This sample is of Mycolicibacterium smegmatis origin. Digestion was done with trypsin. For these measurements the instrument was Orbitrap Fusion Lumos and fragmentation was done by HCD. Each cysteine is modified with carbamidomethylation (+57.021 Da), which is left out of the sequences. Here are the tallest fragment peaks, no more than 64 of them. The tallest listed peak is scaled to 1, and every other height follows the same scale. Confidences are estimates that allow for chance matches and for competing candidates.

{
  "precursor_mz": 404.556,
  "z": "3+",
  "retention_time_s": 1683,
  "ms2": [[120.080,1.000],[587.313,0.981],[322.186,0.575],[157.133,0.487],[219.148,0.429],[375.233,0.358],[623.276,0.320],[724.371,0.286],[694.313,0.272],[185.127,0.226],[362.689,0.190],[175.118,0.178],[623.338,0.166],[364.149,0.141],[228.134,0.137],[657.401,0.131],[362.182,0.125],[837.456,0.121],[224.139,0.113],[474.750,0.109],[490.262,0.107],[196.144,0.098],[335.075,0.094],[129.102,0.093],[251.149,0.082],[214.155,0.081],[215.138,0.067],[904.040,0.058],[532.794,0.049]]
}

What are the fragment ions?
y1 +R 175.12
y3 +SL 375.23
y4 +D 490.26
y5 +P 587.31
y6 +H 724.37
y6^2+ 362.69
y7 +L 837.46
y9^2+ +VQ 532.79
y8-NH3^2+ 474.75
a2 219.15
int VQ 228.13
int LH 251.15
imm(F) 120.08

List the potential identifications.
{"FVQLHPDSLR": "very strong"}

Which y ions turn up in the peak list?
y1, y3, y4, y5, y6, y7 and y9.